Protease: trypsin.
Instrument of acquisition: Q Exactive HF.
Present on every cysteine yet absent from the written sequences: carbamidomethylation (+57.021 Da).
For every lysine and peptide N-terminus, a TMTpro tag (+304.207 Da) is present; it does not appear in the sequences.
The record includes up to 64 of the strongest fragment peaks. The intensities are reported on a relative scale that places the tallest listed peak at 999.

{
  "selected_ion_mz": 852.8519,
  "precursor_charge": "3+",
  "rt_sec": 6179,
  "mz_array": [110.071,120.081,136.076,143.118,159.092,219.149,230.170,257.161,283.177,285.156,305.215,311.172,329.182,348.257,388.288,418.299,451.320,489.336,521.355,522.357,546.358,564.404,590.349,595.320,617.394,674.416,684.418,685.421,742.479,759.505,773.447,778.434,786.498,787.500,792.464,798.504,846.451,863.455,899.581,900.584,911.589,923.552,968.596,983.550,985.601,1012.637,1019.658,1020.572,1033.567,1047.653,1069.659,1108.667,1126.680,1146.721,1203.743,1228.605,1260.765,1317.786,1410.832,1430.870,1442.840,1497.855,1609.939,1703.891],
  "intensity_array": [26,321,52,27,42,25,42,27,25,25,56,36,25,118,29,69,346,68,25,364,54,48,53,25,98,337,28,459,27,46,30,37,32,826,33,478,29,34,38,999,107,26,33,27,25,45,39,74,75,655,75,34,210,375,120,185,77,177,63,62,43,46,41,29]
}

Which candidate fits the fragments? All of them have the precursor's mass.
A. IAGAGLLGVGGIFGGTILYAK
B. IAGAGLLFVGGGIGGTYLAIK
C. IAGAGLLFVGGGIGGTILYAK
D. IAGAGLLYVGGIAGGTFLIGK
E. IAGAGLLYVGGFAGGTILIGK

Result: C, IAGAGLLFVGGGIGGTILYAK. b and y ion matches: 16 for A, 20 for B, 22 for C, 8 for D and 8 for E.

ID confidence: 0.99
Marked peaks: 451.320 y1, 522.357 y2, 685.421 y3, 798.504 y4, 911.589 y5, 1012.637 y6, 1069.659 y7, 1126.680 y8, 1410.832 y12, 418.299 b1, 489.336 b2, 546.358 b3, 617.394 b4, 674.416 b5, 787.500 b6, 900.584 b7, 1047.653 b8, 1146.721 b9, 1203.743 b10, 1260.765 b11, 1317.786 b12, 1430.870 b13, 1108.667 y8-18, 759.505 a6, 1019.658 a8, 285.156 internal-GGGI, 329.182 internal-IGGT, 120.081 imm. F, 136.076 imm. Y, 305.215 whole tag